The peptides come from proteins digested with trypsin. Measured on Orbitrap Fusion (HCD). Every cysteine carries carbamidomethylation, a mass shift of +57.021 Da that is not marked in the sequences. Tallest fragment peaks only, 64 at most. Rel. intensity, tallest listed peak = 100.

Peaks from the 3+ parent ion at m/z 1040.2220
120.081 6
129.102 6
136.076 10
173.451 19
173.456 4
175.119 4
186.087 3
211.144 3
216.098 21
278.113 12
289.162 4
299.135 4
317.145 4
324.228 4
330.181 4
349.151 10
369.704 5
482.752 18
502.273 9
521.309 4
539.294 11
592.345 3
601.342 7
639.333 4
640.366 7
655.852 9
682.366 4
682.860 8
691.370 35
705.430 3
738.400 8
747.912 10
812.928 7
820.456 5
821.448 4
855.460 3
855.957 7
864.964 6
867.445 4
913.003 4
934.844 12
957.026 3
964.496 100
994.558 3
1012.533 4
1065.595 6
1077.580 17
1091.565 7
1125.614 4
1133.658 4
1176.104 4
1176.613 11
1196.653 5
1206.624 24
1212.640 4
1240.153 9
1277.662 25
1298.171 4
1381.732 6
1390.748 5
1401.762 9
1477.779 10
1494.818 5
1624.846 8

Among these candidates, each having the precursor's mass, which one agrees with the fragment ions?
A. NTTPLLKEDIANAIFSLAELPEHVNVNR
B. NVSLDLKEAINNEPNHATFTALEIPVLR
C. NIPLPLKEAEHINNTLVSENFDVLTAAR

(A)
The b and y ion matches total 35 for A, 1 for B and 2 for C.

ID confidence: secure, 99%
Fragment ions: F immonium at 120.081, y1 at 175.119, internal AN at 186.087, internal PL at 211.144, b2 at 216.098, y2 at 289.162, b3-H2O at 299.135, b3 at 317.145, internal PLL at 324.228, y6(2+) at 369.704, y8(2+) at 482.752, y4 at 502.273, y9(2+) at 539.294, y5 at 601.342, y11(2+) at 639.333, b6 at 640.366, b12(2+) at 655.852, b13-H2O(2+) at 682.366, b13-NH3(2+) at 682.860, b13(2+) at 691.370, y6 at 738.400, b14(2+) at 747.912, y14(2+) at 812.928, b15(2+) at 821.448, b16-H2O(2+) at 855.957, b16(2+) at 864.964, y7 at 867.445, y25(3+) at 934.844, b18(2+) at 957.026, y8 at 964.496, b9 at 1012.533, y9 at 1077.580, b10 at 1125.614, y21(2+) at 1176.104, b11 at 1196.653, y10 at 1206.624, y22(2+) at 1240.153, y11 at 1277.662, b13 at 1381.732, y12 at 1390.748, y25(2+) at 1401.762, y13 at 1477.779, b14 at 1494.818, y14 at 1624.846